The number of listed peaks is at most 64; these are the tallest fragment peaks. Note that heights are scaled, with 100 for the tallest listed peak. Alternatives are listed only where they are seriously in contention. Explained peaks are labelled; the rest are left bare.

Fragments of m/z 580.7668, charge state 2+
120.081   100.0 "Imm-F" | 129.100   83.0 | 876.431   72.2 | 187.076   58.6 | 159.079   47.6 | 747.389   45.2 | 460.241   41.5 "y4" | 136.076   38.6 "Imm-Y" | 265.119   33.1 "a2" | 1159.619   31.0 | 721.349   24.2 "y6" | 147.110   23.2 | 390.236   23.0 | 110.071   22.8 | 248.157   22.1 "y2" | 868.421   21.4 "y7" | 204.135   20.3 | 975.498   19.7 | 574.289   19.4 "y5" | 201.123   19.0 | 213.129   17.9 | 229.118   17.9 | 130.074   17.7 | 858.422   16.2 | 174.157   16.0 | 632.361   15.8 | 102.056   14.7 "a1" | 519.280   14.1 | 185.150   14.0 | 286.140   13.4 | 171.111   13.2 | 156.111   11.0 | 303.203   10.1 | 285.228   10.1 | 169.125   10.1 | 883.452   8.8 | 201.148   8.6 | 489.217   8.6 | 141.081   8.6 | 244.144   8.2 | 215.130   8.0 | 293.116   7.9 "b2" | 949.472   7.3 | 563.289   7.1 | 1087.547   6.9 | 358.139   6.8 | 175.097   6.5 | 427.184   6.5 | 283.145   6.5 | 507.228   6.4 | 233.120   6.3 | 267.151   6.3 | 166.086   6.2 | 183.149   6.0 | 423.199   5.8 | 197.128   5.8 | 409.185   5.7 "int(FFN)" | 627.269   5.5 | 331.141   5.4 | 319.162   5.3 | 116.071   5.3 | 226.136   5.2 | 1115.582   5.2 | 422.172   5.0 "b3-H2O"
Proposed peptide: EYFFNPDTK
Reliability: very high
PTMs: none; Formula: C55H73N11O17; Theoretical neutral mass: 1159.5186 Da; Mass error: +0.4 ppm; Share of listed intensity explained: 29%; Backbone bonds with an ion: 5 of 8; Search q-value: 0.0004; Residues whose order the peaks leave open: E1-Y2, P6-D7, T8-K9

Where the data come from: Peptides were generated by digestion with trypsin.